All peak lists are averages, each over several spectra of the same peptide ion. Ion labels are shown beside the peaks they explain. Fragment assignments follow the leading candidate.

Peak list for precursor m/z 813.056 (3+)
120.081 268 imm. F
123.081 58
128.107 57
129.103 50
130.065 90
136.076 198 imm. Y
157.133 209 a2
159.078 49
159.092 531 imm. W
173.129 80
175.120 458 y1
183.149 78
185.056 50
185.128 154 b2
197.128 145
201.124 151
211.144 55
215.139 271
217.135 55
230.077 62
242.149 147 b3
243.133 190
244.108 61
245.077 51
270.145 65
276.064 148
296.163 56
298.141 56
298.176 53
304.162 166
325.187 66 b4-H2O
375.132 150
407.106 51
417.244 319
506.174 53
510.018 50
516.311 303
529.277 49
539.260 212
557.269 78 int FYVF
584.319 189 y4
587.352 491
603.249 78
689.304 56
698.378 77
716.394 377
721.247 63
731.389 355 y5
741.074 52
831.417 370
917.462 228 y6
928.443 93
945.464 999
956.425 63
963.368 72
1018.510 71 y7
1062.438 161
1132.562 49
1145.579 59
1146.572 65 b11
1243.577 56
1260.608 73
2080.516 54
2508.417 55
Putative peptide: ALGTPLM(ox)SDPFGTN(deam)TWFYVFR (probable, 90%)
Elemental formula: C115H161N25O32S; From protein: Outer membrane protein assembly factor BamE (bamE, P0A937); Position in protein: 58-78; Organism: Escherichia coli; Stretches of unproven order: A1-L2, T4-F11, G12-N14, Y18-F20

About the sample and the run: Organism: Escherichia coli. The experiment used HCD for fragmentation.